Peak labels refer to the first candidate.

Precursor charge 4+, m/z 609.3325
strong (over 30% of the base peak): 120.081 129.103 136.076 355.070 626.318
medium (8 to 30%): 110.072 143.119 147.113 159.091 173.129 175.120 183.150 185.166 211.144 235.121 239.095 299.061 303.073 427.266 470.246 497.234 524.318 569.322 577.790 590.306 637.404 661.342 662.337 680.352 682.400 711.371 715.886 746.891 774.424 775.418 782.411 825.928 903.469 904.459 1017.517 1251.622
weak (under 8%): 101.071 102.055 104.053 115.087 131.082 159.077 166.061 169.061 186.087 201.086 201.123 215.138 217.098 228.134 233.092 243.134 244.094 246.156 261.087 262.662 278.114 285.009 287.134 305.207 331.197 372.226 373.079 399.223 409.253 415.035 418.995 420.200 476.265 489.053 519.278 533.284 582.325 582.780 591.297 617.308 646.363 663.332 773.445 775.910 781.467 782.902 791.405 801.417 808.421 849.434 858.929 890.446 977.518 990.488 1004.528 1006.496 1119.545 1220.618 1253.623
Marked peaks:
175.120	y(1)
519.278	y(4)
590.306	y(5)
661.342	y(6)
774.424	y(7)
903.469	y(8)
1017.517	y(9)
577.790	y(10) 2+
1251.622	y(11)
626.318	y(11) 2+
711.371	y(13) 2+
746.891	y(14) 2+
782.411	y(15) 2+
825.928	y(16) 2+
1004.528	y(19) 2+
186.087	b(2)
427.266	b(4)
524.318	b(5)
262.662	b(5) 2+
637.404	b(6)
617.308	y(11)-H2O 2+
890.446	y(17)-H2O 2+
169.061	b(2)-NH3
409.253	b(4)-H2O
287.134	SAAG internal
101.071	imm. Q
102.055	imm. E
110.072	imm. H
120.081	imm. F
Plausible peptides:
1) GQKIPIFSAAGLPHNEIAAQICR (confidence 99%)
Intensity explained: 37%
Measured neutral mass: 2433.301 Da
Order not fixed by the main ion series: G1-Q2, K3-I4, G11-L12, Q20-C22

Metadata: The sample originates from Homo sapiens. Experimental condition: material: brain tissue; clinical group: idiopathic Parkinson's disease. Digested with trypsin. MS instrument: Q Exactive HF | fragmentation: HCD.